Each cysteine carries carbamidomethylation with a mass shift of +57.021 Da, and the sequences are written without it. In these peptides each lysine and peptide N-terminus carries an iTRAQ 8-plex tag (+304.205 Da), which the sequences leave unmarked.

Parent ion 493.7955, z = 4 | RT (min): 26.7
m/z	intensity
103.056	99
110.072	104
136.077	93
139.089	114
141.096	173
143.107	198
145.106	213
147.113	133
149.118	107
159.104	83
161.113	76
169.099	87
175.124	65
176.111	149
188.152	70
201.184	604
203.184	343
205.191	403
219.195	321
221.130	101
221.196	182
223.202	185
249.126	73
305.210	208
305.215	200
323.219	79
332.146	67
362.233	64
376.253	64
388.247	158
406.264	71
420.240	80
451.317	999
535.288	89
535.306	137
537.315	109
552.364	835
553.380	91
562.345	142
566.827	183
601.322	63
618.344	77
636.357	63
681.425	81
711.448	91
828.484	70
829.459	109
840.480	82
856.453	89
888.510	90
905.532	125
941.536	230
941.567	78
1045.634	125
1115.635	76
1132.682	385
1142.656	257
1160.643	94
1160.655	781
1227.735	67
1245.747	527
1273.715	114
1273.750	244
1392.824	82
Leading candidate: TETIRPASIFTK
Match probability: 99%
PTMs: only the fixed ones; Protein: Carnitine O-palmitoyltransferase 2, mitochondrial (CPT2, A0ABI7ZFI8); Position in protein: 537-548; Taxon: Felis catus; Measured neutral mass: 1971.153 Da
Interpreted peaks: 305.21 -> tag ion, 406.26 -> b1, 451.32 -> y1, 535.31 -> b2, 537.32 -> b7^2, 552.36 -> y2, 618.34 -> b3-H2O, 636.36 -> b3, 681.43 -> y3-H2O, 888.51 -> b5-NH3, 905.53 -> b5, 1142.66 -> b8-H2O, 1160.66 -> b8, 1245.75 -> a9, 1273.75 -> b9

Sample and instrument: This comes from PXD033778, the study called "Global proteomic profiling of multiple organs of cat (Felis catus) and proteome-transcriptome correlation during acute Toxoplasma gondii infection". Sample origin: Felis catus. The sample: time: 7 days post-infection. The proteins had been digested by trypsin. Tandem mass spectra were obtained on TripleTOF 5600.